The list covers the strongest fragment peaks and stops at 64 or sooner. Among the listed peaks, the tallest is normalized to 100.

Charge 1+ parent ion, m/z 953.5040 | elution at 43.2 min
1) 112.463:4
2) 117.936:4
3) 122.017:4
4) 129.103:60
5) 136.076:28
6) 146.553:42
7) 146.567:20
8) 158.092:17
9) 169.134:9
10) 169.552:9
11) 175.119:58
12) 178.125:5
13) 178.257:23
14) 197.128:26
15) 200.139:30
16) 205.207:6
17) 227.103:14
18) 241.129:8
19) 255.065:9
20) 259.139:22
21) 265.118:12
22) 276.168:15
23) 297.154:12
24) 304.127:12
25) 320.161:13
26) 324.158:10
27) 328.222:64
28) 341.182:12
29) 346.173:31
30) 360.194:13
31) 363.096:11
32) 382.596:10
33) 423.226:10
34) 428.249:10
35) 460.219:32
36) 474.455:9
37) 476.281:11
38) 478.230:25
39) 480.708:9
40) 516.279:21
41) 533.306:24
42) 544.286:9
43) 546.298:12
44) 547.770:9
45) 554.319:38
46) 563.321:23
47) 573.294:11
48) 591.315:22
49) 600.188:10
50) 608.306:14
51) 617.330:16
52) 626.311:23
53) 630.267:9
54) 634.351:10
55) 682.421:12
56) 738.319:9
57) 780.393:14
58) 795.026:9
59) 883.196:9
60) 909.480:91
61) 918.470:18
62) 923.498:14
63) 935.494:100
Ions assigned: {"y1": 175.119, "y2": 276.168, "y4": 476.281, "y5": 533.306, "y6": 634.351, "b3": 320.161, "b5": 478.230, "b6": 591.315, "y5-NH3": 516.279, "y6-NH3": 617.330, "y7-NH3": 780.393, "b5-H2O": 460.219, "a2": 129.103, "a6": 563.321, "precursor-H2O": 935.494, "imm Y": 136.076}
Top candidate: GVYTGLSTR (0.99)
Mods: none
Elemental formula: C41H68N12O14
Theoretical neutral mass: 952.4978 Da
Precursor error: -1.1 ppm
Bonds covered: 6 of 8
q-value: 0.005
Source protein: High affinity immunoglobulin epsilon receptor subunit gamma (FCER1G, P30273)
Position in protein: 63-71
Taxon: Homo sapiens

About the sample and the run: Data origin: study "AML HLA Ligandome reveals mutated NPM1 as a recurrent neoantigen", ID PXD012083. Taxon: Homo sapiens. Experimental condition: clinical group: acute myeloid leukemia; extract: HLA-bound peptides (immunoprecipitation). Digestion: none; peptides measured without protease treatment. Fragmentation mode: HCD.